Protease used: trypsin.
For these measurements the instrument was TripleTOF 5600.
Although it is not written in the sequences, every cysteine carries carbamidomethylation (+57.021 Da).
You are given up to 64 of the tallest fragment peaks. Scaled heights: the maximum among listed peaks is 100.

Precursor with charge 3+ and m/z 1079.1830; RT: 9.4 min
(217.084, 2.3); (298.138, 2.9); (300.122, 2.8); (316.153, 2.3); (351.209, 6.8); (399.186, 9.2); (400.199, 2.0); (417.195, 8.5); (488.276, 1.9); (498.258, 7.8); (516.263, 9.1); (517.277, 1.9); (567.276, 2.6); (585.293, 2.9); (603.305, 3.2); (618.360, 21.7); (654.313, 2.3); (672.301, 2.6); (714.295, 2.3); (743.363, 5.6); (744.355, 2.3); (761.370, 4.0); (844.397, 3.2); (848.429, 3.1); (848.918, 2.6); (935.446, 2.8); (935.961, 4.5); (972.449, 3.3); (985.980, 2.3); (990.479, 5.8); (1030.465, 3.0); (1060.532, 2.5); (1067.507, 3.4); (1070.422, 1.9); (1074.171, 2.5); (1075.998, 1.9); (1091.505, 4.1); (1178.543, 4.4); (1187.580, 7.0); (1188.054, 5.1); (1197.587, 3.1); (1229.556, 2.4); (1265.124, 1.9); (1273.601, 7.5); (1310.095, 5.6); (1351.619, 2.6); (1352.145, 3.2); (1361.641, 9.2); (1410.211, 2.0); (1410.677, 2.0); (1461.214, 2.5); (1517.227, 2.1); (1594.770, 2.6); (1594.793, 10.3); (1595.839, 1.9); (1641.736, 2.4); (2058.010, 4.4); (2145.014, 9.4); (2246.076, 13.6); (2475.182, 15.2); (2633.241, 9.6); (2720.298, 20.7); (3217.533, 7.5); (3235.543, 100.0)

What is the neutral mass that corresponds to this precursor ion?
3234.527 Da, obtained as 3 × (m/z − 1.00728).

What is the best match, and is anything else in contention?
VTDTVSSATQTSSTSSTPTGAAHNEAQPGIFGK
How sure: 99%

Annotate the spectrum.
b3-18 (298.138); b3 (316.153); y3 (351.209); b4-18 (399.186); b4 (417.195); b5-18 (498.258); b5 (516.263); b6-18 (585.293); b6 (603.305); y6 (618.360); b8-18 (743.363); b8 (761.370); b9-18 (844.397); y17^2 (848.429); y19^2 (935.446); b10-18 (972.449); y20^2 (985.980); b10 (990.479); y10 (1060.532); b11 (1091.505); b12 (1178.543); y24^2 (1187.580); y11 (1197.587); y25-17^2 (1229.556); y26^2 (1273.601); y28-18^2 (1351.619); y28-17^2 (1352.145); y16 (1594.793); b17 (1641.736); y21 (2058.010); y22 (2145.014); y23 (2246.076); y25 (2475.182); y27 (2633.241); y28 (2720.298); precursor (3235.543)

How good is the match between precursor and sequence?
The deviation from the calculated m/z of 1079.1832 is -0.2 ppm.

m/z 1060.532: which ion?
The ion y10 accounts for m/z 1060.532: the last 10 residues (NEAQPGIFGK), charge 1+.

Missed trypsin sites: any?
None.